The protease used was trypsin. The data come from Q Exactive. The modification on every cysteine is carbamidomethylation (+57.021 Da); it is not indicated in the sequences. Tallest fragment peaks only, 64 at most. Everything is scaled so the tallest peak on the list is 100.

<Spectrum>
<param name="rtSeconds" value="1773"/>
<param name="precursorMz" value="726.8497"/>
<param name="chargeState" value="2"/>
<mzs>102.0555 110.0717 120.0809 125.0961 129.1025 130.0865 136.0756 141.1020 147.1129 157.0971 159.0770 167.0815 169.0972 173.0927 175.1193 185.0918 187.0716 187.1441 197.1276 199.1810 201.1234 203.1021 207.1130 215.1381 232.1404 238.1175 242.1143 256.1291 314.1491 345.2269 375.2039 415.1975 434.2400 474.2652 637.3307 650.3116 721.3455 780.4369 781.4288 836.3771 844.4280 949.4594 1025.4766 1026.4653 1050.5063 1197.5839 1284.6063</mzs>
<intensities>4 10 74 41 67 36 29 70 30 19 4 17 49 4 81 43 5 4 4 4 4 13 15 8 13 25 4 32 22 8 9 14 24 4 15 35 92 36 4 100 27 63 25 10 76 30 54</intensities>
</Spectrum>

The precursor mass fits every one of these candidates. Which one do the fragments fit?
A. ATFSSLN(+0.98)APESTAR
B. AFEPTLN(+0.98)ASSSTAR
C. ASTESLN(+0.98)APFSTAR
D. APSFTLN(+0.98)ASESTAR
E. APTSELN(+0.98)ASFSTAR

Answer: D

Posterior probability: 99%
Fragment assignments:
- 836.3771: y8
- 721.3455: y7
- 175.1193: y1
- 1050.5063: y10
- 120.0809: F immonium
- 141.1020: a2
- 949.4594: y9
- 1284.6063: y12
- 169.0972: b2
- 185.0918: int(PS)
- 650.3116: y6
- 256.1291: b3
- 1197.5839: y11
- 238.1175: b3-H2O
- 434.2400: y4
- 157.0971: int(PS-CO)
- 167.0815: int(PS-H2O)
- 215.1381: int(TL)
- 187.0716: int(N(+0.98)A)
- 187.1441: int(TL-CO)
- 102.0555: E immonium
- 197.1276: int(TL-H2O)
- 159.0770: int(AS)
- 173.0927: int(TA)